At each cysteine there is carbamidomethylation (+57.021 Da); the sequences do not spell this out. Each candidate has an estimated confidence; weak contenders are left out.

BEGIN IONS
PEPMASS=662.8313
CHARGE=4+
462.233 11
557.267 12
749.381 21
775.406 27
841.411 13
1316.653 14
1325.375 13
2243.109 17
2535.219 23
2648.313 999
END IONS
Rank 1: LYQHAVEYFLHAIK[+86.0368]YEAHSDK [long shot, 35%]; other [likely, 65%]
Observed mass: 2647.296 Da
Ions assigned:
- 557.267: y5
- 462.233: y11^3+
- 749.381: y12^2+
- 2535.219: y20
- 841.411: b7
- 2648.313: precursor

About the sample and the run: The sample originates from Mus musculus. The study asks whether protein lactylation drives the transition from acute kidney injury to chronic kidney disease in mice. Severe and moderate ischemic AKI models (35 or 25 min bilateral renal ischemia) were compared, and the lactylome of kidney tissue was profiled over time after injury. Conditions of this sample: material: kidney. Enzymatic digestion was performed using trypsin. Instrument used: timsTOF Pro. Note that fragments of known charge are reported as if singly charged.